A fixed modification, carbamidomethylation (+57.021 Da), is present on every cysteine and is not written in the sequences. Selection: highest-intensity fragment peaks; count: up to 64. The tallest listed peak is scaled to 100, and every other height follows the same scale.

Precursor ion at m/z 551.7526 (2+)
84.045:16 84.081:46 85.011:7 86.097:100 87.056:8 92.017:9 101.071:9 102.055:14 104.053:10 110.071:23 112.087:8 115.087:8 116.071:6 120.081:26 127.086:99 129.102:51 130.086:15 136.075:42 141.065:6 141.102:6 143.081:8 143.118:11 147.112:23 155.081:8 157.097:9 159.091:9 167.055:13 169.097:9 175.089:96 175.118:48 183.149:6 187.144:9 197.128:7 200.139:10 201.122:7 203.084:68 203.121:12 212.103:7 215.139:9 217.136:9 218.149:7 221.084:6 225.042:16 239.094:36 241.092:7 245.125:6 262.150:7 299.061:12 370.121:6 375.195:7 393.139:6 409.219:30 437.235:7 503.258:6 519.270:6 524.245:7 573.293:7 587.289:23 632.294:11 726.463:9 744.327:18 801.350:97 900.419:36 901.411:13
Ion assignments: 104.053 (imm. M), 112.087 (imm. R-NH3), 120.081 (imm. F), 136.075 (imm. Y), 175.089 (a2), 175.118 (y1), 203.084 (b2), 245.125 (y2-NH3), 262.150 (y2), 393.139 (internal GGYD), 409.219 (y3), 524.245 (y4), 744.327 (y6), 801.350 (y7), 900.419 (y8)
Possible sequences: {"AMVGGYDFSR": "99%"}
Molecular formula: C48H71N13O15S; Error: -0.6 ppm; Intensity explained: 40%; Taxon: Nitrospira moscoviensis; Neutral mass: 1101.491 Da; Order not fixed by the main ion series: A1-M2, G5-Y6

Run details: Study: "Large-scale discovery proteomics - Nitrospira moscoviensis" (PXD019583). Sample from Nitrospira moscoviensis. Experimental condition: run type: fraction series; strain: M-1; genome: NZ_CP011801.1; material: cells; medium: NOB mineral salts medium with nitrite; setting: membrane bioreactor, steady state; extract: soluble protein fraction, high pH reversed-phase fractionated; fraction: high pH fraction 3. Proteolysis was carried out with trypsin. The instrument used was Q Exactive.